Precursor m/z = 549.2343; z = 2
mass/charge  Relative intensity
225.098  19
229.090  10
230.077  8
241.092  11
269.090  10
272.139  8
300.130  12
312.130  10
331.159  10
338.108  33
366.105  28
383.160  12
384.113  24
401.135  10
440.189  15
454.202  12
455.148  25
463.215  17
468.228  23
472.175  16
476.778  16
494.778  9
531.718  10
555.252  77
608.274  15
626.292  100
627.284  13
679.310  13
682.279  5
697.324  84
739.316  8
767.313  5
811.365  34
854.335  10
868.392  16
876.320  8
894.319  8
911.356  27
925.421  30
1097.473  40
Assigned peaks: 225.098 -> SH internal | 230.077 -> b3 | 269.090 -> b4-H2O | 300.130 -> GGNA internal | 312.130 -> SHS internal | 331.159 -> y4 | 384.113 -> b5-NH3 | 401.135 -> b5 | 454.202 -> y11-H2O^2 | 455.148 -> b6-NH3 | 463.215 -> y11^2 | 468.228 -> y5 | 472.175 -> b6 | 555.252 -> y6 | 608.274 -> y7-H2O | 626.292 -> y7 | 679.310 -> y8-H2O | 697.324 -> y8 | 739.316 -> a9 | 767.313 -> b9 | 811.365 -> y9 | 854.335 -> b10 | 868.392 -> y10 | 894.319 -> b11-NH3 | 911.356 -> b11 | 925.421 -> y11
Likeliest peptide: GDGGNAASHSGPA (almost certain)
Molecular formula: C42H64N16O19 | Theoretical neutral mass: 1096.4534 Da | Error: +0.6 ppm | Intensity explained: 74% | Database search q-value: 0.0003 | Neutral mass: 1096.454 Da | Order not shown by the fragments: G1-D2, P12-A13

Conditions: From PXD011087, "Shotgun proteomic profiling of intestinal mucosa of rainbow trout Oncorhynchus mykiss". Sample organism: Oncorhynchus mykiss. Rainbow trout were bath-exposed to Yersinia ruckeri biotype 1 (CSF007-82) or biotype 2 (A7959-11), or mock-exposed to sterile broth, and the posterior intestinal mucosa was sampled to profile proteome changes. Pools of three fish form three biological replicates per group; these runs are the information-dependent acquisition runs at 3 days post exposure. Enzyme: trypsin. Run on TripleTOF 5600.